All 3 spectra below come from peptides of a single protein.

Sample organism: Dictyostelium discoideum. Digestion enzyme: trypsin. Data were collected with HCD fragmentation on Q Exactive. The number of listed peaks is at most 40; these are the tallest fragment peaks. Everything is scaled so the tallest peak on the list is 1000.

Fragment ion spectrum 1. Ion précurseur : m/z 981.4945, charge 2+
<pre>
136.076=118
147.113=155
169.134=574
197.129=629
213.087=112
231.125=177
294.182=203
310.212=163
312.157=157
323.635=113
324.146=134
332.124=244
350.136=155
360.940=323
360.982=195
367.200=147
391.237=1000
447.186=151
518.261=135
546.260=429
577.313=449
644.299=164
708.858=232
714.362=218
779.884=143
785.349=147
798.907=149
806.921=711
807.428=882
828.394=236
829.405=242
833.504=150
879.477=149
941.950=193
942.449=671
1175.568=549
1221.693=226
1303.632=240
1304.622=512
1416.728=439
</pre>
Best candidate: FSDPVIQSDMKHWPFK
Confidence: almost certain, 99%
Marked peaks:
| m/z | ion |
|---|---|
| 147.113 | y1+ |
| 294.182 | y2+ |
| 391.237 | y3+ |
| 577.313 | y4+ |
| 714.362 | y5+ |
| 1175.568 | y9+ |
| 1303.632 | y10+ |
| 1416.728 | y11+ |
| 708.858 | y11++ |
| 806.921 | y13++ |
| 350.136 | b3+ |
| 447.186 | b4+ |
| 546.260 | b5+ |
| 332.124 | b3-H2O+ |
| 518.261 | a5+ |
| 169.134 | internal-PV-CO |
| 197.129 | internal-PV |
| 213.087 | internal-DP |
| 310.212 | internal-PVI |
| 312.157 | internal-DPV |
| 324.146 | internal-HW |
| 807.428 | y13++ M+1 |

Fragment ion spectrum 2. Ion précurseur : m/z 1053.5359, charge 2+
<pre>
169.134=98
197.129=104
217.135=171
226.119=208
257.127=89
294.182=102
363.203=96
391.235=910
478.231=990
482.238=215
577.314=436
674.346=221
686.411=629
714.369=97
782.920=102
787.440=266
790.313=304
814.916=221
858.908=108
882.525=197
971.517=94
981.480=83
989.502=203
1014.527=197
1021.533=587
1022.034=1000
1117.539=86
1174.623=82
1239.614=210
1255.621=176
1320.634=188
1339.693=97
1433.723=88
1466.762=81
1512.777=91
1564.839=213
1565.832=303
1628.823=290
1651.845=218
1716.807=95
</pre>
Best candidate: KFSDPVIQSDM[Oxidation]KHWPFK
Confidence: almost certain, 99%
Marked peaks:
| m/z | ion |
|---|---|
| 294.182 | y2+ |
| 391.235 | y3+ |
| 577.314 | y4+ |
| 714.369 | y5+ |
| 989.502 | y7+ |
| 1628.823 | y13+ |
| 814.916 | y13++ |
| 363.203 | b3+ |
| 478.231 | b4+ |
| 674.346 | b6+ |
| 787.440 | b7+ |
| 1117.539 | b10+ |
| 1255.621 | y10-CH4SO+ |
| 782.920 | y13-CH4SO++ |
| 1021.533 | p-CH4SO++ |
| 1022.034 | p-CH4SO++ M+1 |

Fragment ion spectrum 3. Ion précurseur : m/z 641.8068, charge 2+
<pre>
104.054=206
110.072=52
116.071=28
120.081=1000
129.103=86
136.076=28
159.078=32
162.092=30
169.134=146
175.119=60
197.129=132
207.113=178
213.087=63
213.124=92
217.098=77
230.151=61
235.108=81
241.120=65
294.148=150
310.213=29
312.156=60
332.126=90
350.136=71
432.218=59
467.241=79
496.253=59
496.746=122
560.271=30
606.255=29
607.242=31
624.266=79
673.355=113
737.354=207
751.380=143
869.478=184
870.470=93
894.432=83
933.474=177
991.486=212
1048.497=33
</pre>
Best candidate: FSDPVIQSDM[Oxidation]K
Confidence: almost certain, 99%
Marked peaks:
| m/z | ion |
|---|---|
| 294.148 | y2+ |
| 624.266 | y5+ |
| 737.354 | y6+ |
| 933.474 | y8+ |
| 467.241 | y8++ |
| 1048.497 | y9+ |
| 235.108 | b2+ |
| 350.136 | b3+ |
| 129.103 | y1-H2O+ |
| 230.151 | y2-CH4SO+ |
| 560.271 | y5-CH4SO+ |
| 606.255 | y5-H2O+ |
| 607.242 | y5-NH3+ |
| 673.355 | y6-CH4SO+ |
| 869.478 | y8-CH4SO+ |
| 217.098 | b2-H2O+ |
| 332.126 | b3-H2O+ |
| 207.113 | a2+ |
| 169.134 | internal-PV-CO |
| 197.129 | internal-PV |
| 213.087 | internal-DP |
| 310.213 | internal-PVI |
| 312.156 | internal-DPV |
| 104.054 | immonium M |
| 120.081 | immonium F |

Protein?
Heat shock cognate 70 kDa protein 2 (hspE-1, Q557E0).

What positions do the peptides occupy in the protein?
KFSDPVIQSDMKHWPFK (75-91), FSDPVIQSDMK (76-86), FSDPVIQSDMKHWPFK (76-91).

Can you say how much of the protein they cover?
17 of 632 amino acid residues (3%).